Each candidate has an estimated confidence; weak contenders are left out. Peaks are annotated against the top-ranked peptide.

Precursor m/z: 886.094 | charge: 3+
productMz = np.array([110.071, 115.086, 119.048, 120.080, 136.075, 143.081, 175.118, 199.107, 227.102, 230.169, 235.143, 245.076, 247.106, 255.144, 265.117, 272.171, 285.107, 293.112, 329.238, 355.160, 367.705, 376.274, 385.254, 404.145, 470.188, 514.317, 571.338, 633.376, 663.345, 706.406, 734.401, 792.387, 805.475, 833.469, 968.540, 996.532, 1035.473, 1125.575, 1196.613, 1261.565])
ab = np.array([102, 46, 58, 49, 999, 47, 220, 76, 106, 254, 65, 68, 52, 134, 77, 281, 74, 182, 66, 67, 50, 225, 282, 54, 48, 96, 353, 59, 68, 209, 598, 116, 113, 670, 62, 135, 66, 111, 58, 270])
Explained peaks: 136.075 -> Imm-Y, 833.469 -> b6, 734.401 -> b5, 571.338 -> b4, 385.254 -> y3, 272.171 -> y2, 1261.565 -> y10, 230.169 -> intact tag, 175.118 -> y1, 706.406 -> a5, 293.112 -> YE internal, 996.532 -> b7, 255.144 -> y2-NH3, 792.387 -> y6, 805.475 -> a6, 1125.575 -> b8, 227.102 -> PE internal, 514.317 -> b3, 265.117 -> YE-CO internal, 199.107 -> PE-CO internal, 663.345 -> y5, 245.076 -> DE internal, 355.160 -> QPE internal, 329.238 -> b1, 1035.473 -> y8, 968.540 -> a7, 1196.613 -> b9, 470.188 -> PEQD internal, 143.081 -> AA internal, 115.086 -> AA-CO internal
Best match: [+229.1629]-VGQGYVYEAAQPEQDEYDIPR, probability 0.99
Modifications: a TMT 6/10/11-plex tag on the N-terminus
Molecular formula: C115[13C]4H175N28[15N]O40
Intensity explained: 88%
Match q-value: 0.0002
Protein match: Breast cancer anti-estrogen resistance protein 1 (BCAR1, P56945)
Organism: Homo sapiens
Order taken from the database: G2-Q3, A10-Q11, P12-E13, Q14-D15, Y17-D18

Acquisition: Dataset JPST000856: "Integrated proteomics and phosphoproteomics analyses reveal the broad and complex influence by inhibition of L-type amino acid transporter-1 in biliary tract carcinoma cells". Biological source: Homo sapiens. Recorded for this sample: strain: KKU-100; material: biliary tract cancer cells; extract: whole proteome. The proteins were cleaved with trypsin. Mass spectrometer used: Q Exactive.